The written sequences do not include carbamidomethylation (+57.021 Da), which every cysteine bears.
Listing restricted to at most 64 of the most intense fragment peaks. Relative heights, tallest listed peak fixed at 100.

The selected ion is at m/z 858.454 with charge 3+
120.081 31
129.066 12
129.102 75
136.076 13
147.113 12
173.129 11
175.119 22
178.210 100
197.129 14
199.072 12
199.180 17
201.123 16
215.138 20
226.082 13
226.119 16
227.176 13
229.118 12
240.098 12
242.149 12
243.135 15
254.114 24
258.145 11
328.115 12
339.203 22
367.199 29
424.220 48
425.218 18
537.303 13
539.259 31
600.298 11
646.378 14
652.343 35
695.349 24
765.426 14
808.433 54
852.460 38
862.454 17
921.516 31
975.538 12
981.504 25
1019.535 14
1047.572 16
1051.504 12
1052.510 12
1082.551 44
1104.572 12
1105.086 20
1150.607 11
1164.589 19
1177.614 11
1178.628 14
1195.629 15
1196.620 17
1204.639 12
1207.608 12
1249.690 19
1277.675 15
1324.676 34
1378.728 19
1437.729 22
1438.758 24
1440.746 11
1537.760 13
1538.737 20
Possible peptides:
* [Acetyl]-GGPLGLLENDKIELTESLINSYR | near certain
Modified residues: acetylation on the N-terminus; Calculated monoisotopic mass: 2572.3384 Da; Matched intensity: 40%
What each peak is:
  175.119 y1
  425.218 y3
  539.259 y4
  652.343 y5
  765.426 y6
  852.460 y7
  981.504 y8
  1082.551 y9
  1195.629 y10
  1324.676 y11
  254.114 b3
  367.199 b4
  424.220 b5
  537.303 b6
  1249.690 b12
  1378.728 b13
  1177.614 y10-H2O
  129.066 a2
  226.119 a3
  339.203 a4
  136.076 immonium Y
  1178.628 y10-H2O M+1
  1196.620 y10 M+1

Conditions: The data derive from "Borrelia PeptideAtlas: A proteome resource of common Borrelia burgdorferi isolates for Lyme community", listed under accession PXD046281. Sample origin: Borreliella burgdorferi.